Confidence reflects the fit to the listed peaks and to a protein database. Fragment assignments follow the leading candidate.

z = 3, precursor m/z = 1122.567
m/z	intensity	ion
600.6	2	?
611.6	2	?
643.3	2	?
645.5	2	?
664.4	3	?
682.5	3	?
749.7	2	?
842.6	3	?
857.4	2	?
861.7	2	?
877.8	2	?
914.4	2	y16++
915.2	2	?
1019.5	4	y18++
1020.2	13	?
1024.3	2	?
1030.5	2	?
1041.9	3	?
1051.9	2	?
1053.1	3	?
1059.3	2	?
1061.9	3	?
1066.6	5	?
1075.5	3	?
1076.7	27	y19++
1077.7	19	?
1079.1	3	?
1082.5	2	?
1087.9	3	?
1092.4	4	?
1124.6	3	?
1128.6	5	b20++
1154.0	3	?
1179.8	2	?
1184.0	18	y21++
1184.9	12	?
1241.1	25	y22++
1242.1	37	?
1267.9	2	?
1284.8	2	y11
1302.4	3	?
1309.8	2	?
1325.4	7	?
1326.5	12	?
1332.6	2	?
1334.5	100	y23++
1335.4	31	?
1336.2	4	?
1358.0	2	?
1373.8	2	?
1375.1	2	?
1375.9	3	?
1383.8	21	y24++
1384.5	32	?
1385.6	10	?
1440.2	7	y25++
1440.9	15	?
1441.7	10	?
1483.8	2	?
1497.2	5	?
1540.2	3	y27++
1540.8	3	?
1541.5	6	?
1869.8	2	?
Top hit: DK(carb)SLLVWDLTNPIQATQDSSSEYGVPFRR - unlikely; (carb)-DKSLLVWDLTNPIQATQDSSSEYGVPFRR - unlikely
Too few site-determining ions to place the modification firmly.
Precursor neutral mass: 3364.679 Da

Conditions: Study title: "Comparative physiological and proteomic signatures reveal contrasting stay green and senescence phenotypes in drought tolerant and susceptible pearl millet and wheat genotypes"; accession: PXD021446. The study's record names Triticum aestivum and [Pennisetum] glaucum subsp. monodii. Sample details: extract: total protein, SDS-PAGE pre-fractionated, in-gel tryptic digest. The proteins were cleaved with trypsin. Fragment spectra were generated by CID and measured on LTQ Orbitrap Elite. The fragment scans are low resolution (about ±0.5 m/z).